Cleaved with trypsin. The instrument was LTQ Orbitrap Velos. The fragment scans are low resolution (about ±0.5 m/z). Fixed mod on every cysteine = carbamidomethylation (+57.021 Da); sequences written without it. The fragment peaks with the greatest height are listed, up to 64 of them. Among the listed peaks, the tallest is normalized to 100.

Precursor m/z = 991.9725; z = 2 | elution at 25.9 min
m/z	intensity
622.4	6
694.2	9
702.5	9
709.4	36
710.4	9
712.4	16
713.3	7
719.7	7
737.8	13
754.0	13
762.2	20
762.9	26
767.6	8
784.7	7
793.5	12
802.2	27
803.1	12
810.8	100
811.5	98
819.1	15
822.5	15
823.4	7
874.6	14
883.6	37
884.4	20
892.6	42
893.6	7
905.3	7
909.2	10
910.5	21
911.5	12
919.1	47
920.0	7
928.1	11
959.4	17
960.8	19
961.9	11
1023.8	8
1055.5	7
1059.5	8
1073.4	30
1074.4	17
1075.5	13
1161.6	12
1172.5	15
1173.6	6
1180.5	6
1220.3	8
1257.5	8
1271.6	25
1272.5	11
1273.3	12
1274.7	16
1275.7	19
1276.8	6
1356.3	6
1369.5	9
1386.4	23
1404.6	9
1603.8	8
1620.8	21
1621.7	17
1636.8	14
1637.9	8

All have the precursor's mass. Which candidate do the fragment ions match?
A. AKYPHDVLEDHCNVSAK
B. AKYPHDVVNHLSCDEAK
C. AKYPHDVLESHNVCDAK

Option B. Series b and y, matched ions: 13 for A, 22 for B and 13 for C.

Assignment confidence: 99%
Marked peaks: y5 at 622.4, y6 at 709.4, y6+i at 710.4, b6 at 712.4, b6+i at 713.3, b7-H2O at 793.5, y14^2 at 810.8, b7 at 811.5, b14^2 at 819.1, y7 at 822.5, y7+i at 823.4, b15^2 or y15-H2O^2 at 883.6, y15^2 at 892.6, b8 at 910.5, b8+i at 911.5, b16^2 at 919.1, y8 at 959.4, y9-H2O at 1055.5, y9 at 1073.4, y9+i at 1074.4, b10 at 1161.6, y10 at 1172.5, y10+i at 1173.6, y11 at 1271.6, y11+i at 1272.5, b11 at 1274.7, y14-NH3 at 1603.8, y14 at 1620.8, y14+i at 1621.7, b14 at 1636.8, b14+i at 1637.9